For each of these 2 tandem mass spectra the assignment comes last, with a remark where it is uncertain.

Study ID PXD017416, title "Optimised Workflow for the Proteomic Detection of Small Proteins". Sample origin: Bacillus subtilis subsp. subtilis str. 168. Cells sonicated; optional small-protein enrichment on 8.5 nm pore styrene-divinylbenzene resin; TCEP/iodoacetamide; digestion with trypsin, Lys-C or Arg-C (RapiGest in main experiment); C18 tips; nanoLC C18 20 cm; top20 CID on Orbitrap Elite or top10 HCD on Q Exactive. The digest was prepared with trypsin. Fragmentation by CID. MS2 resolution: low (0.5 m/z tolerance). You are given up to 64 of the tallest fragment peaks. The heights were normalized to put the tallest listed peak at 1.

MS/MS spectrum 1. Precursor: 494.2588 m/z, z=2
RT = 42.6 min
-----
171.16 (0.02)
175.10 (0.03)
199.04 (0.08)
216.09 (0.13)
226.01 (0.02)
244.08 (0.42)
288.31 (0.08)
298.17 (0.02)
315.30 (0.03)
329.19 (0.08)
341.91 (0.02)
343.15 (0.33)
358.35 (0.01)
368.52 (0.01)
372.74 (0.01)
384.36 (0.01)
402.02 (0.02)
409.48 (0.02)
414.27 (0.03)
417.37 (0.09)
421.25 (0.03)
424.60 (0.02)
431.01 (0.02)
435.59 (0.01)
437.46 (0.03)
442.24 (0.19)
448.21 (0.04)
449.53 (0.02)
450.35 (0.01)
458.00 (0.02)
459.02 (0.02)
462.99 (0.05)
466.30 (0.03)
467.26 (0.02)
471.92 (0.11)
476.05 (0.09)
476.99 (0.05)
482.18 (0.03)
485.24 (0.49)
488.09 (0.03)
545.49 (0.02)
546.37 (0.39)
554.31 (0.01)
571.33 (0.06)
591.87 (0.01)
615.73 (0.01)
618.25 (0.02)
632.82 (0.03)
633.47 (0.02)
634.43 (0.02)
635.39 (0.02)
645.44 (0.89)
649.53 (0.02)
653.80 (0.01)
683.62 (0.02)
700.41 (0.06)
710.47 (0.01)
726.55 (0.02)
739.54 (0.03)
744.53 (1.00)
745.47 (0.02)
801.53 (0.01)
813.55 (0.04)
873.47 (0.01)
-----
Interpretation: [+57.0215]-GEVVEELR (moderate)
Annotated peaks: 175.10 [y1], 288.31 [y2], 417.37 [y3], 546.37 [y4], 645.44 [y5], 744.53 [y6], 437.46 [y7++], 244.08 [b2], 343.15 [b3], 442.24 [b4], 571.33 [b5], 700.41 [b6], 813.55 [b7], 216.09 [a2], 315.30 [a3], 414.27 [a4], 485.24 [precursor-H2O++], 745.47 [y6 iso1]

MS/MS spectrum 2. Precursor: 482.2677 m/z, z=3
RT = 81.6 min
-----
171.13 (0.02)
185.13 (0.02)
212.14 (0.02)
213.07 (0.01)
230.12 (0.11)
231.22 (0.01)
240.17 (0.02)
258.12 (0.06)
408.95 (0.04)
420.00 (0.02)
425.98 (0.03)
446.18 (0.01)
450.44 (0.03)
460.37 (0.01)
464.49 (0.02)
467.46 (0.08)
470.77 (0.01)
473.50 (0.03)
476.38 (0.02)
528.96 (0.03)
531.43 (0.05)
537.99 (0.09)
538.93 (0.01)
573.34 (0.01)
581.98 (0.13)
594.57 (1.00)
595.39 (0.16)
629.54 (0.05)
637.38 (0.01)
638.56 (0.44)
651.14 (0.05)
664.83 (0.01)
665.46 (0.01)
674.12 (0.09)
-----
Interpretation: [+57.0215]-SLLEEDKIELAK (high)
Organism: Bacillus subtilis
Annotated peaks: 408.95 [y7++], 473.50 [y8++], 537.99 [y9++], 594.57 [y10++], 651.14 [y11++], 258.12 [b2], 629.54 [b5], 464.49 [y8-H2O++], 528.96 [y9-H2O++], 230.12 [a2]